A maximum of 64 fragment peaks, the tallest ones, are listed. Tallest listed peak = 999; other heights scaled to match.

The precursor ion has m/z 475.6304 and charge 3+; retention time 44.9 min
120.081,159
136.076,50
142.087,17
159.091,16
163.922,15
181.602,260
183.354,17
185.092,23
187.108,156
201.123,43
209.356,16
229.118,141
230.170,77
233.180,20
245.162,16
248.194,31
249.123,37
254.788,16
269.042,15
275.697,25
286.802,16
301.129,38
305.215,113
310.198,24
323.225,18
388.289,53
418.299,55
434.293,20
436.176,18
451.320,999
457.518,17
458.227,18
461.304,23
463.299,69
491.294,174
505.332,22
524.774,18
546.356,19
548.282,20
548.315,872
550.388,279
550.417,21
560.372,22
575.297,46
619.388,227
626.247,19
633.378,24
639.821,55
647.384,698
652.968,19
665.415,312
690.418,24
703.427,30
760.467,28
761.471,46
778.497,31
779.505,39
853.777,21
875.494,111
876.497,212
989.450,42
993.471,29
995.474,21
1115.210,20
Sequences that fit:
  (tmtpro)-WGVIDVK(tmtpro) - 0.99
Elemental formula: C55[13C]14H111N11[15N]4O16
Mass error: +0.7 ppm
Explained intensity: 69%
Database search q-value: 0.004
Protein: Cysteine and histidine-rich domain-containing protein 1 (Chordc1, Q9D1P4)
Location: 283-289
Organism: Mus musculus
What each peak is:
ion	m/z
imm W	159.091
internal ID-CO	201.123
internal ID	229.118
y2++	275.697
intact tag	305.215
y1-NH3+	434.293
y1+	451.320
a1+	463.299
b1+	491.294
b2+	548.315
y2+	550.388
a3+	619.388
b3+	647.384
y3+	665.415
b4+	760.467
y4-NH3+	761.471
y4+	778.497
b5+	875.494

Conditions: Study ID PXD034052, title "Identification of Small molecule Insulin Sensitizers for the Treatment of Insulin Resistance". Source organism: Mus musculus. The study develops a luminescence-based high-throughput assay for GLUT4 translocation and identifies a small-molecule insulin sensitizer that acts through Unc119 proteins, independently of PPAR. Proteomics samples were TMTpro 16-plex labelled, pooled and fractionated, so each run holds a mix of conditions. The proteins underwent trypsin digestion. Acquired on Orbitrap Eclipse with HCD.